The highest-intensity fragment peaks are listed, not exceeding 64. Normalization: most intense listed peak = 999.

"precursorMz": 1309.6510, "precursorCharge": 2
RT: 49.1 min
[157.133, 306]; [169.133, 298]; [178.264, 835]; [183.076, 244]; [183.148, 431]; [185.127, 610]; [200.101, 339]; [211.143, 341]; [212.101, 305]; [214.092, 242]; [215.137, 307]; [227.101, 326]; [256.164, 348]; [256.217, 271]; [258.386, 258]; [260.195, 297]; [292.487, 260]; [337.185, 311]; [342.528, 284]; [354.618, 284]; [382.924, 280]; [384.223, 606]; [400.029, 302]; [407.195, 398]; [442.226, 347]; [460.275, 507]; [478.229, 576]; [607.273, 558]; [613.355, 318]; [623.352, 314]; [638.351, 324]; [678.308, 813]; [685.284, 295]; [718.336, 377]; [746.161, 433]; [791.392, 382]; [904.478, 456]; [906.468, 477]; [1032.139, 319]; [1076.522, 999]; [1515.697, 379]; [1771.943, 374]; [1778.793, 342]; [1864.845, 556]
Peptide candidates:
1. AIAQVGTISANSDNSIGDIIAEAMEK	90%
Mods: none; Explained intensity: 39%; Cleavages seen: 11 of 25; Residues the ladder does not order: A1-I2, V5-I8, S9-I16, G17-D18, M24-K26
Assigned peaks: 157.133 is a2, 185.127 is b2, 256.164 is b3, 384.223 is b4, 407.195 is y3, 478.229 is y4, 607.273 is y5, 623.352 is b7-H2O, 678.308 is y6, 791.392 is y7, 904.478 is y8, 1076.522 is y10, 1864.845 is y18

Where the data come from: The protein sample was treated with trypsin for digestion. Precursors were fragmented using HCD; instrument: Orbitrap Fusion Lumos.